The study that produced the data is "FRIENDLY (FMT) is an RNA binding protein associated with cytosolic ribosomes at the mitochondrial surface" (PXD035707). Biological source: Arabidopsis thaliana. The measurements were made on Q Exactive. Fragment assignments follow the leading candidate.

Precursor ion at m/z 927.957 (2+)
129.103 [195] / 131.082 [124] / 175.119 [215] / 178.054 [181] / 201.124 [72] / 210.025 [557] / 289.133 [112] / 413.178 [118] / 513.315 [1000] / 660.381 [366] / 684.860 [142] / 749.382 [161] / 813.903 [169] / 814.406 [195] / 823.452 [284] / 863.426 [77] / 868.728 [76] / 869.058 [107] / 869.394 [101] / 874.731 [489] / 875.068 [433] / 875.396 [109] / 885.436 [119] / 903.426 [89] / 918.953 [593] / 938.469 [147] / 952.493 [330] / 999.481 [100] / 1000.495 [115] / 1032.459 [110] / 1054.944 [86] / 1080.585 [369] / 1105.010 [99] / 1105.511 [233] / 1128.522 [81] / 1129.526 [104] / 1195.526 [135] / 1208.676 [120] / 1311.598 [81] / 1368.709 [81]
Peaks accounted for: 175.119 = y1 | 201.124 = a2 | 289.133 = int(C[Carbamidomethyl]K) | 660.381 = y6 | 684.860 = y11 2+ | 749.382 = y12 2+ | 813.903 = y13 2+ | 814.406 = y13 2+ 13C | 823.452 = y7 | 863.426 = y14 2+ | 903.426 = b7 | 918.953 = precursor-H2O 2+ | 952.493 = y8 | 1032.459 = b8 | 1080.585 = y9 | 1195.526 = b9 | 1208.676 = y10 | 1368.709 = y11
Call: EVEEC[Carbamidomethyl]KKEYPGAFIR (99%)
Mods: carbamidomethylation on C5
Chemical formula: C82H127N21O26S
Calculated monoisotopic mass: 1853.8982 Da
Order taken from the database: P10-I14